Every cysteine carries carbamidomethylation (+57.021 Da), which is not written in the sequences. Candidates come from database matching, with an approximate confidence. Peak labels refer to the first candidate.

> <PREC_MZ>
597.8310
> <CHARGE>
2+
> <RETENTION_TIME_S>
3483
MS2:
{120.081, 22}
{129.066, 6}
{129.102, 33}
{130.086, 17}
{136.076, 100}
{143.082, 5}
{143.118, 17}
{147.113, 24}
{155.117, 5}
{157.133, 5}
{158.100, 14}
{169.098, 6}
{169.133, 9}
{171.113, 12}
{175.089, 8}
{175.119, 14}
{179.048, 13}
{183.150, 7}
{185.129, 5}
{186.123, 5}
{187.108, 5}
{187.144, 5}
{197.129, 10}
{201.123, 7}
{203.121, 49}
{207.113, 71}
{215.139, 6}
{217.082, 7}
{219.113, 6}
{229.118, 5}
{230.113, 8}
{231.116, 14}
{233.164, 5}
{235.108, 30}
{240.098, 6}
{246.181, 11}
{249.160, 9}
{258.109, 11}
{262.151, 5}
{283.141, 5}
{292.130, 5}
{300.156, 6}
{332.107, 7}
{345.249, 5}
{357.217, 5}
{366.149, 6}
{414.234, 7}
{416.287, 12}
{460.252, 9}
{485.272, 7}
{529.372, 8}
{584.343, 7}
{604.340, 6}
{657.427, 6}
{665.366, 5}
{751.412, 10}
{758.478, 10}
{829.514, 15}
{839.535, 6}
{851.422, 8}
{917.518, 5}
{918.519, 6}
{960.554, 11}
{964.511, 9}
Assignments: 147.113 y1 +K, 246.181 y2 +V, 345.249 y3 +V, 416.287 y4 +A, 529.372 y5 +I, 657.427 y6 +Q, 758.478 y7 +T, 829.514 y8 +A, 960.554 y9 +M, 235.108 b2 +AY, 366.149 b3 +M, 129.102 y1-H2O, 130.086 y1-NH3, 207.113 a2, 143.118 int. AV-CO, 157.133 int. IA-CO, 171.113 int. AV, 185.129 int. IA, 230.113 int. TQ, 414.234 int. ATQI, 136.076 Y immonium
Possible identities:
1) AYMATQIAVVK	very strong, 99%
Modified residues: none
Monoisotopic mass: 1193.6478 Da
Precursor mass error: -0.3 ppm
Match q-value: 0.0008
Measured neutral mass: 1193.647 Da

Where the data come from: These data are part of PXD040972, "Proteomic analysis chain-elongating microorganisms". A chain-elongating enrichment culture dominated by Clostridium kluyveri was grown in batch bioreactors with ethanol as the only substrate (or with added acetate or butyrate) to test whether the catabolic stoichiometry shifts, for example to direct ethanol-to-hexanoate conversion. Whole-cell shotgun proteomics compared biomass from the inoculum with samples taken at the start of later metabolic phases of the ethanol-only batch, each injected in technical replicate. Conditions of this sample: organism: Clostridium kluyveri-dominated enrichment culture; material: cell pellet; medium: mineral medium. The protease used was trypsin. Acquisition details: instrument Q Exactive, fragmentation HCD.